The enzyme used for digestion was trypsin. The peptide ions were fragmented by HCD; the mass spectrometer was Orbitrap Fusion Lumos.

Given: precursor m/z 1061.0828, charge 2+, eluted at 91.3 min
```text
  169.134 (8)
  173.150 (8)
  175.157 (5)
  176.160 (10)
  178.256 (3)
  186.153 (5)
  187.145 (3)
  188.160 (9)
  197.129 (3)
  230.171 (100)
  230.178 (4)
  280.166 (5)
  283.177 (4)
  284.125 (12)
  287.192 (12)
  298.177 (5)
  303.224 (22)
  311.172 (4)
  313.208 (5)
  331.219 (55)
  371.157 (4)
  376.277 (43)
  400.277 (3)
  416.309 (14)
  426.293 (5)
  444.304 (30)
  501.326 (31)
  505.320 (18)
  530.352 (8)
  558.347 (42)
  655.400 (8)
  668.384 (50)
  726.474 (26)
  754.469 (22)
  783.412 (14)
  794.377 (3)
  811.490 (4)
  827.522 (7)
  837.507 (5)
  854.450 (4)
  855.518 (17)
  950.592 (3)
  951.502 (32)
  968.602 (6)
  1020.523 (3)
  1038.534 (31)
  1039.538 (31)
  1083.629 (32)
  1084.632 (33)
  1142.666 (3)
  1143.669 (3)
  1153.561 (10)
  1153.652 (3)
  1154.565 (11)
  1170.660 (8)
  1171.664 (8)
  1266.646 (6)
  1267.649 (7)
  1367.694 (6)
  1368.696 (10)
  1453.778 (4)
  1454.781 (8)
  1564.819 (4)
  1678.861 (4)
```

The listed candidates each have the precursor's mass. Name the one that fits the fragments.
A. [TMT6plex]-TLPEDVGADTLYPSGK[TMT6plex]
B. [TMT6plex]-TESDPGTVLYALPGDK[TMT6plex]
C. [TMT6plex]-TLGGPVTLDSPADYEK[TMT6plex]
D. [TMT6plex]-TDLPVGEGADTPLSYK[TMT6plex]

The answer is C, [TMT6plex]-TLGGPVTLDSPADYEK[TMT6plex]. The number of matched b and y ions is 3 for A, 2 for B, 21 for C and 2 for D.

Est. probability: 99%
Matched peaks: 230.17 = cleaved tag | 331.22 = b(1) | 668.38 = y(3) | 376.28 = y(1) | 558.35 = b(4) | 1084.63 = b(9) M+1 | 1083.63 = b(9) | 951.50 = y(6) | 501.33 = b(3) | 1039.54 = y(7) M+1 | 1038.53 = y(7) | 444.30 = b(2) | 726.47 = a(6) | 303.22 = a(1) | 754.47 = b(6) | 505.32 = y(2) | 855.52 = b(7) | 416.31 = a(2) | 783.41 = y(4) | 284.13 = int(PAD) | 1154.57 = y(8) M+1 | 1153.56 = y(8) | 1368.70 = y(10) M+1 | 1171.66 = b(10) M+1 | 1170.66 = b(10) | 530.35 = a(4) | 169.13 = int(PV-CO) | 655.40 = b(5) | 1267.65 = y(9) M+1 | 827.52 = a(7) | 1367.69 = y(10) | 1266.65 = y(9) | 968.60 = b(8) | 837.51 = b(7)-H2O | 426.29 = b(2)-H2O | 298.18 = int(PVT) | 280.17 = int(PVT-H2O) | 854.45 = y(5) | 1453.78 = b(13) | 371.16 = int(DSPA) | 311.17 = int(GGPV) | 1020.52 = y(7)-H2O | 1143.67 = a(10) M+1 | 950.59 = b(8)-H2O | 197.13 = int(PV) | 1142.67 = a(10)